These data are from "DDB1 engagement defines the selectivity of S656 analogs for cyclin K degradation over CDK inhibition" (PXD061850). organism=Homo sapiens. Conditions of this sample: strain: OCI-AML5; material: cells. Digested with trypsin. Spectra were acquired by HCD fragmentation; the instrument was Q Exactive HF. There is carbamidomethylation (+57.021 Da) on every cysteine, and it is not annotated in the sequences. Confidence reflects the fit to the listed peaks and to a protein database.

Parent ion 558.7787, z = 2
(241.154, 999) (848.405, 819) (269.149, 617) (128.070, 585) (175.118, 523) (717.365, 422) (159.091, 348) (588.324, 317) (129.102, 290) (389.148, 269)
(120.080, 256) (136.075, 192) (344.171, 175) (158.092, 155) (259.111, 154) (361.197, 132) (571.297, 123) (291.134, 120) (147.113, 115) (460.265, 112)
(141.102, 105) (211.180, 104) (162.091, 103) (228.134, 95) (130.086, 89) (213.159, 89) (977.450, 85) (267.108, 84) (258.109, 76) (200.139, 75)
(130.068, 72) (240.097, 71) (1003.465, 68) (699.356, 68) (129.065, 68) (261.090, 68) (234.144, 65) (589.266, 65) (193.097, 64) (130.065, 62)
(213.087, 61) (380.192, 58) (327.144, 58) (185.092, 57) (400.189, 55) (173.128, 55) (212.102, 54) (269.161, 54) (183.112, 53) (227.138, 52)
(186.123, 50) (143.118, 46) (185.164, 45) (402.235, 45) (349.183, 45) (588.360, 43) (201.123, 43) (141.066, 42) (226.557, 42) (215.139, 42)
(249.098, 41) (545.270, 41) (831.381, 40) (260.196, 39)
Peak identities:
  175.118 y1
  361.197 y2
  460.265 y3
  588.324 y4
  717.365 y5
  848.405 y6
  977.450 y7
  269.149 b2
  400.189 b3
  158.092 y1-17
  344.171 y2-17
  571.297 y4-17
  699.356 y5-18
  831.381 y6-17
  241.154 a2
  200.139 internal QV-28
  228.134 internal QV
  240.097 internal EQ-18
  258.109 internal EQ
  261.090 internal EM
  389.148 internal MEQ
  159.091 immonium W
Match: [Delta:H(2)C(2)]-LEMEQVWR
Match confidence: 85%
Could also be: other [15%]
Mods: an acetaldehyde adduct on the N-terminus | Calculated monoisotopic mass: 1115.5434 Da | Precursor mass error: -0.5 ppm | Protein: Lysosomal alpha-mannosidase (MAN2B1, O00754) | Residues: 233-240 | Taxon: Homo sapiens